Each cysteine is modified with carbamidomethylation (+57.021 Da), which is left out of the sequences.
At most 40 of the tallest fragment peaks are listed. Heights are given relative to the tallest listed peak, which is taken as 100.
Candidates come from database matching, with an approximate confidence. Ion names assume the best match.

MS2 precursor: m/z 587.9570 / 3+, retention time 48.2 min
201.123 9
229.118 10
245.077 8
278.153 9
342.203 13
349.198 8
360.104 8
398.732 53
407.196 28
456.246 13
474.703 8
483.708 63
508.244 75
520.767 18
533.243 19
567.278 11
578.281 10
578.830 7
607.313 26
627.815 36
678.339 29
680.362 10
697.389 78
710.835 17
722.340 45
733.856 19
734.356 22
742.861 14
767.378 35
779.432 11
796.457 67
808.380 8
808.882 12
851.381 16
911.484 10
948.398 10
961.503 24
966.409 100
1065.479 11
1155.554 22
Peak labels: {"278.153": "y2 +MK", "407.196": "y3 +E", "508.244": "y4 +T", "607.313": "y5 +V", "722.340": "y6 +D", "851.381": "y7 +E", "966.409": "y8 +D", "483.708": "y8++", "1065.479": "y9 +V", "533.243": "y9++", "710.835": "y12++ +NQL", "767.378": "y13++ +I", "229.118": "b2 +DL", "342.203": "b3 +I", "456.246": "b4 +N", "697.389": "b6 +QL", "796.457": "b7 +V", "911.484": "b8 +D", "1155.554": "b10 +ED", "948.398": "y8-H2O", "474.703": "y8-H2O++", "567.278": "b5-NH3", "680.362": "b6-NH3", "779.432": "b7-NH3", "201.123": "a2", "245.077": "int. DE", "360.104": "int. DED"}
Match: DLINQLVDEDVTEMK
Conf.: secure
Other contenders: none in contention
Modified residues: none
Molecular formula: C74H124N18O29S
Monoisotopic mass: 1760.8502 Da
Precursor error: -0.6 ppm
Intensity explained: 74%
Neutral mass: 1760.849 Da
Order not fixed by the main ion series: D1-L2, Q5-L6, M14-K15

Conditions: Sample from Staphylococcus aureus. Experimental condition: strain: USA300 JE2; material: cells; medium: tryptic soy agar with 100 mM MgCl2; time: 24 h growth; extract: streptavidin enrichment of probe-labelled proteins. The proteins were cleaved with trypsin. Precursors were fragmented using CID; instrument: LTQ Orbitrap.